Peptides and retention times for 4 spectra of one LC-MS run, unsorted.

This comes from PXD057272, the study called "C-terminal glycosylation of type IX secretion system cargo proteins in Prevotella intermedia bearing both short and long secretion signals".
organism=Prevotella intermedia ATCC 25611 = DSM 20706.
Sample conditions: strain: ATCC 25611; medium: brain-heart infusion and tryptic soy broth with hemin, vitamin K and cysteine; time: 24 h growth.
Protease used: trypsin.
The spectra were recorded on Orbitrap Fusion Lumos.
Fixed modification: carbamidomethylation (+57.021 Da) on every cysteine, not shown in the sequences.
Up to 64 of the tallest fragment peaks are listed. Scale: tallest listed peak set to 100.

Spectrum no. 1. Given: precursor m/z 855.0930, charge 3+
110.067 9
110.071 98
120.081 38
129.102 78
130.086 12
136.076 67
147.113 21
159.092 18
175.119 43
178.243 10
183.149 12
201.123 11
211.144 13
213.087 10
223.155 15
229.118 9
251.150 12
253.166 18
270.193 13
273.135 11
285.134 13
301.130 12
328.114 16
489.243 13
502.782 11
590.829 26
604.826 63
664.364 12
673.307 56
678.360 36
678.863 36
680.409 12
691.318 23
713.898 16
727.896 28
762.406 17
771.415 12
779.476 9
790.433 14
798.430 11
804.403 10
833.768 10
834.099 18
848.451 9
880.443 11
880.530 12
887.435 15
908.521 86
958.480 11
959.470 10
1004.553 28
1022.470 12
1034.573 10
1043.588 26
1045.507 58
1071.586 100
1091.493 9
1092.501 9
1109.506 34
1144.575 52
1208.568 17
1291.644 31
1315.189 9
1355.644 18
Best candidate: IRPLAEVEYHFVSAM[Oxidation]IW[Oxidation]ANER
Conf.: 90%
Other possibilities: none close
Peak identities:
110.071  imm H
120.081  imm F
136.076  imm Y
159.092  imm W
175.119  y1
183.149  PL-28 internal
201.123  EV-28 internal
211.144  PL internal
229.118  EV internal
253.166  b2-17
270.193  b2
273.135  YH-28 internal
285.134  HF internal
301.130  YH internal
489.243  y4
604.826  b10^2+
673.307  y5-18
678.360  b11^2+
678.863  b11^2+ 13C
680.409  b6
691.318  y5
727.896  b12^2+
762.406  b13-18^2+
771.415  b13^2+
779.476  b7
804.403  y6
833.768  parent-64^3+
834.099  parent-64^3+ 13C
880.443  b15^2+
880.530  a8
887.435  y7-64
908.521  b8
958.480  y8-64
1022.470  y8
1043.588  a9
1045.507  y9-64
1071.586  b9
1091.493  y9-18
1092.501  y9-18 13C
1109.506  y9
1144.575  y10-64
1208.568  y10
1291.644  y11-64
1355.644  y11
RT: 42.1 min

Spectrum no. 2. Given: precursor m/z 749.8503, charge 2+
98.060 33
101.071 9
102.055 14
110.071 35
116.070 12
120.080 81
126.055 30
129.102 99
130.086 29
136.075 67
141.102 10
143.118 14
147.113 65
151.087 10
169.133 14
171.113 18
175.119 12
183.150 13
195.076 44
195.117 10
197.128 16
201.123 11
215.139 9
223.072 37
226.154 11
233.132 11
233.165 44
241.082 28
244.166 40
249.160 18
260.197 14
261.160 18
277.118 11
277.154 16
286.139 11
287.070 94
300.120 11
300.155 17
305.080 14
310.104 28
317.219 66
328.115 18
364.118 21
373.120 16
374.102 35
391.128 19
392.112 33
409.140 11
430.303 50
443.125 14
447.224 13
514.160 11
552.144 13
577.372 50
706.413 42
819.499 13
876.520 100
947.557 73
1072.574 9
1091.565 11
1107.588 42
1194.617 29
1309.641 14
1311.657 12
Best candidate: [Acetyl]-M[Oxidation]DSCAGLEFLGIK
Conf.: 90%
Other possibilities: none close
Peak identities:
102.055  imm E
120.080  imm F
129.102  y1-18
130.086  y1-17
143.118  GL-28 internal
147.113  y1
171.113  GL internal
233.165  FL-28 internal
241.082  b2-64
260.197  y2
261.160  FL internal
277.118  EF internal
287.070  b2-18
300.155  GLE internal
305.080  b2
317.219  y3
328.115  b3-64
364.118  a3
374.102  b3-18
392.112  b3
430.303  y4
447.224  GLEF internal
552.144  b4
577.372  y5
706.413  y6
819.499  y7
876.520  y8
947.557  y9
1107.588  y10
1194.617  y11
1309.641  y12
RT: 54.6 min

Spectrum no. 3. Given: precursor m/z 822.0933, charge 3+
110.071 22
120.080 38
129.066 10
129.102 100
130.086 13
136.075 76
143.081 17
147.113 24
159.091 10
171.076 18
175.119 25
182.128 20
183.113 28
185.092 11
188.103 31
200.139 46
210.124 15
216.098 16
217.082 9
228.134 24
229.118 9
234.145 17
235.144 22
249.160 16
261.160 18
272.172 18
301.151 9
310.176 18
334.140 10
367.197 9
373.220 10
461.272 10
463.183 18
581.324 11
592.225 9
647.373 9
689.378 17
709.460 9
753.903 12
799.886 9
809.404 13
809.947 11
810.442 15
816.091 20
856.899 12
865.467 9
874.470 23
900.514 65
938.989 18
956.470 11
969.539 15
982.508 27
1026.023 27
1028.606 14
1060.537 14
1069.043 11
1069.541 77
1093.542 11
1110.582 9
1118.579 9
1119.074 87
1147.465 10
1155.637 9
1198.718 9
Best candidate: QVVSSSEQLQ[Deamidated]SYQAEIIELRR
Conf.: 85%
Other possibilities: QVVSSSEQ[Deamidated]LQSYQAEIIELRR - 5%
The fragments leave the site open.
Peak identities for the first candidate:
136.075  imm Y
175.119  y1
200.139  a2
210.124  b2-18
217.082  SE internal
228.134  b2
310.176  b3-17
689.378  y11^2+
753.903  y12^2+
810.442  y13^2+
816.091  parent-18^3+
865.467  y14-18^2+
874.470  y14^2+
938.989  y15^2+
982.508  y16^2+
1026.023  y17^2+
1060.537  y18-18^2+
1069.541  y18^2+
1119.074  y19^2+
RT: 42.2 min

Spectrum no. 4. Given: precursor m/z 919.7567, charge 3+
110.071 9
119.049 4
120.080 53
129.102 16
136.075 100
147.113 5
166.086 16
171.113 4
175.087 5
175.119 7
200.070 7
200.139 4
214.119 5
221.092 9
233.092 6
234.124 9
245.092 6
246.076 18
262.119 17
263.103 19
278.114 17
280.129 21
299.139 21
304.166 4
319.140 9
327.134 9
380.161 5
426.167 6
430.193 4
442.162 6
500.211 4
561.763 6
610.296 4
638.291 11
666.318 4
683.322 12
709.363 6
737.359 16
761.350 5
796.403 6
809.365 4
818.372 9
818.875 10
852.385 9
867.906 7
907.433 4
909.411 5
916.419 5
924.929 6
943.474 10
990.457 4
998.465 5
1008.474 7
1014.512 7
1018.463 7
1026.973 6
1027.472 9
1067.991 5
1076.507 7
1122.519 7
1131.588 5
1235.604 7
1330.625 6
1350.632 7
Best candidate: DKDAHVWGVNLDGNNVNFGVYYNF
Conf.: 99%
Other possibilities: none close
Peak identities:
110.071  imm H
120.080  imm F
136.075  imm Y
166.086  y1
214.119  VN internal
262.119  y2-18
263.103  y2-17
278.114  YN internal
280.129  y2
299.139  YY-28 internal
304.166  FGV internal
319.140  NFG internal
327.134  YY internal
426.167  y3-17
430.193  b4
561.763  b10^2+
666.318  b6
761.350  b14^2+
809.365  b15-18^2+
818.372  b15^2+
818.875  b15^2+ 13C
852.385  b7
867.906  b16^2+
909.411  b8
916.419  b17-17^2+
924.929  b17^2+
990.457  b9-18
998.465  b18^2+
1008.474  b9
1018.463  b19-17^2+
1026.973  b19^2+
1027.472  b19^2+ 13C
1067.991  b20-17^2+
1076.507  b20^2+
1122.519  b10
1235.604  b11
1350.632  b12
RT: 48.7 min